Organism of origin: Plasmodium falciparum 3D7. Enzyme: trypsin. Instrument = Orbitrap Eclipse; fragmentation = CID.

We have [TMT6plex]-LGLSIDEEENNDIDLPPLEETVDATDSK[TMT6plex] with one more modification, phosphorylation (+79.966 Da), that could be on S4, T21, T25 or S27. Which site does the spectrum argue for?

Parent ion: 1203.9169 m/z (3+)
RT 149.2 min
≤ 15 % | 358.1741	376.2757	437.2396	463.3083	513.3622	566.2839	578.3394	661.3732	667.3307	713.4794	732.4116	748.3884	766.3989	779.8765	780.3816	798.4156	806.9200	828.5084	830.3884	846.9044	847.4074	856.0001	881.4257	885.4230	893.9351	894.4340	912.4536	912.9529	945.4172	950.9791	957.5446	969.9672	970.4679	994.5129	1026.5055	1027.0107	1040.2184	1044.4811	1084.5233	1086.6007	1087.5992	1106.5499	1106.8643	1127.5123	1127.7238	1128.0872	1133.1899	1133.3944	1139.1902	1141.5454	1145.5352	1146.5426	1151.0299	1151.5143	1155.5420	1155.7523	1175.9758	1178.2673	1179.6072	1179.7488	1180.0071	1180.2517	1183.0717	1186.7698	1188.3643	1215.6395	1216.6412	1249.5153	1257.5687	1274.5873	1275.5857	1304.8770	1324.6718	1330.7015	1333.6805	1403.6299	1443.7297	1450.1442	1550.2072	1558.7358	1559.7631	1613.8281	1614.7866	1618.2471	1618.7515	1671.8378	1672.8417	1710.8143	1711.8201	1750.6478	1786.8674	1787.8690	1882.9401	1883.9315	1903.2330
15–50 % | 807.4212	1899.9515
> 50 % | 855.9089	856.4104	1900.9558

The site is T25, that is, [TMT6plex]-LGLSIDEEENNDIDLPPLEETVDAT[Phospho]DSK[TMT6plex]. The site that agrees with y(2) at 463.3083 and y(3) at 578.3394 is T25 and not S27. y(5) at 830.3884, y(6) at 945.4172 and y(7) at 1044.4811 can be matched with the modification on T25, but not with it on T21. Supporting ion data: y(13)++ at 855.9089, y(13) at 1710.8143 and b(15) at 1899.9515. Fit: T25, not S4.

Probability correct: 98%
Annotation: y(1) (376.2757) | int(PPLE) (437.2396) | y(2) (463.3083) | b(3) (513.3622) | int(PPLEE) (566.2839) | y(3) (578.3394) | y(4)-H3PO4 (661.3732) | int(PPLEET) (667.3307) | b(5) (713.4794) | y(5)-H3PO4 (732.4116) | y(13)-H3PO4++ (806.9200) | y(13)-H3PO4++ isotope (807.4212) | b(6) (828.5084) | y(5) (830.3884) | y(13)-H2O++ (846.9044) | y(13)-NH3++ (847.4074) | y(13)++ (855.9089) | y(13)++ isotope (856.4104) | y(14)++ (912.4536) | y(14)++ isotope (912.9529) | y(6) (945.4172) | b(7) (957.5446) | y(15)++ (969.9672) | y(16)++ (1026.5055) | y(16)++ isotope (1027.0107) | y(7) (1044.4811) | b(8) (1086.6007) | b(8) isotope (1087.5992) | y(8)-H2O (1127.5123) | y(8) (1145.5352) | y(8) isotope (1146.5426) | b(9) (1215.6395) | b(9) isotope (1216.6412) | y(9)-NH3 (1257.5687) | y(9) (1274.5873) | y(9) isotope (1275.5857) | y(10) (1403.6299) | b(11) (1443.7297) | b(12) (1558.7358) | b(13) (1671.8378) | y(13) (1710.8143) | y(13) isotope (1711.8201) | b(14) (1786.8674) | b(14) isotope (1787.8690) | b(15)-NH3 (1882.9401) | b(15)-NH3 isotope (1883.9315) | b(15) (1899.9515) | b(15) isotope (1900.9558)